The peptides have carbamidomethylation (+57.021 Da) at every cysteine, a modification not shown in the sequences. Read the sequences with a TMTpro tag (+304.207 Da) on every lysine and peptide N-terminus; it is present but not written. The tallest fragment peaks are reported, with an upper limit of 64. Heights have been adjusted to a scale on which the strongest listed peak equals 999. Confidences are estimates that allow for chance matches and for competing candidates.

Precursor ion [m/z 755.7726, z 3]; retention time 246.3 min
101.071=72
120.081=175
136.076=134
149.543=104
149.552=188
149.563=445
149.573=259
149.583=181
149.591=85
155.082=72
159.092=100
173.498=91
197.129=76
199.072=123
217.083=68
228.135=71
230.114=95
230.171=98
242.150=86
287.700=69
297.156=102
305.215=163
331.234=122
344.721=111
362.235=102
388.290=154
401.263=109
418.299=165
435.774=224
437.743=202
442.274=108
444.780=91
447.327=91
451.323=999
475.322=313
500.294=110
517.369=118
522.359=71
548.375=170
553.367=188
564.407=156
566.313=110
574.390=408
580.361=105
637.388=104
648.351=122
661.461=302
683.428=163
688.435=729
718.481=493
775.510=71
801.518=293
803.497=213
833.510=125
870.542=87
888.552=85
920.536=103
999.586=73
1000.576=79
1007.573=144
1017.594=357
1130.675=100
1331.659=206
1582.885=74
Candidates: {"GIVNLSELQSSDGPLK": "secure"}
Modifications: only the fixed ones; Formula: C87[13C]14H171N21[15N]4O32; Monoisotopic mass: 2264.2873 Da; Error: +3.8 ppm; Backbone bonds with an ion: 15 of 15; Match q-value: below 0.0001; From protein: All trans-polyprenyl-diphosphate synthase PDSS2 (Pdss2, Q33DR3); Species: Mus musculus; Precursor neutral mass: 2264.296 Da; Order not shown by the fragments: none
Ion assignments: y1+ (451.323), y2+ (564.407), y3+ (661.461), y3++ (331.234), y4+ (718.481), y5+ (833.510), y6+ (920.536), y7+ (1007.573), b1+ (362.235), b2+ (475.322), b3+ (574.390), b4+ (688.435), b5+ (801.518), b6+ (888.552), b7+ (1017.594), b8+ (1130.675), b6-H2O+ (870.542), b7-H2O+ (999.586), b7-NH3+ (1000.576), a2+ (447.327), int(GP) (155.082), int(SE-H2O) (199.072), int(SE) (217.083), int(NL) (228.135), int(LQ) (242.150), immonium Q (101.071), tag ion (305.215)

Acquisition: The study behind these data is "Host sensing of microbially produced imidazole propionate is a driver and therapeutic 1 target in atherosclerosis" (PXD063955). organism=Mus musculus. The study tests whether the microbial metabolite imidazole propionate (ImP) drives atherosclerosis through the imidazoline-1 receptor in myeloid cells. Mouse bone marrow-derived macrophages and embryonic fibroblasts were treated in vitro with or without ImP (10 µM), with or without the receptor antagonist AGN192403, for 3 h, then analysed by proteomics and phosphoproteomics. The proteins underwent trypsin digestion. Mass spectrometer Orbitrap Fusion, fragmentation HCD.